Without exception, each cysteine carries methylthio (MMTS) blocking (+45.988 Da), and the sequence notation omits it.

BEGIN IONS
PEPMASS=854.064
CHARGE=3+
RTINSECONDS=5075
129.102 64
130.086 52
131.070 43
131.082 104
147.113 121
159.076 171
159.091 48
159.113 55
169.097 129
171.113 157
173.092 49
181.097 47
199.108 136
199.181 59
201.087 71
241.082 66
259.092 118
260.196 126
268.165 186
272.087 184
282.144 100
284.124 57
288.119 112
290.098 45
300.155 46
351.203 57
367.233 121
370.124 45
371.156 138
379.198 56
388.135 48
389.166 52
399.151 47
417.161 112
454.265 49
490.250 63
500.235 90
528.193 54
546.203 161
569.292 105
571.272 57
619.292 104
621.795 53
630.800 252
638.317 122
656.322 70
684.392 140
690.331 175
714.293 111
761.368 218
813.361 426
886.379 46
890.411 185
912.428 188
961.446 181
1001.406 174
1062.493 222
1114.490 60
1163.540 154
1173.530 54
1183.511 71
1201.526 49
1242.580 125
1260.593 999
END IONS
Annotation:
147.113 y1 +K
260.196 y2 +I
490.250 y4 +DD
619.292 y5 +E
690.331 y6 +A
761.368 y7 +A
890.411 y8 +E
961.446 y9 +A
1062.493 y10 +T
1163.540 y11 +T
1260.593 y12 +P
630.800 y12²⁺
159.076 b2 +SA
288.119 b3 +E
417.161 b4 +E
546.203 b5 +E
714.293 b7 +PA
813.361 b8 +V
912.428 b9 +V
1114.490 b11 +SD
1201.526 b12 +S
129.102 y1-H2O
130.086 y1-NH3
1242.580 y12-H2O
621.795 y12-H2O²⁺
399.151 b4-H2O
528.193 b5-H2O
1183.511 b12-H2O
131.082 a2
389.166 a4
1173.530 a12
169.097 internal PA
171.113 internal AV
173.092 internal TA
181.097 internal PT-H2O
199.108 internal PT
201.087 internal AE
241.082 internal EE-H2O
259.092 internal EE
268.165 internal PAV
272.087 internal SDS-H2O
282.144 internal PTT-H2O
290.098 internal SDS
300.155 internal PTT
367.233 internal PAVV
370.124 internal EEE-H2O
388.135 internal EEE
454.265 internal PAVVS
500.235 internal PTTAE
569.292 internal PAVVSD
571.272 internal PTTAEA
Leading candidate: SAEEEPAVVSDSVPTTAEAAEDDIK (0.99)
Formula: C106H170N26O47
Theoretical neutral mass: 2559.1712 Da
Bonds covered: 20 of 24
Organism: Marchantia polymorpha
Stretches of unproven order: S1-A2, P6-A7, S10-D11

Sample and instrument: The specimen is from Marchantia polymorpha. The sample was digested using trypsin. Measured on Orbitrap Exploris 480 (HCD).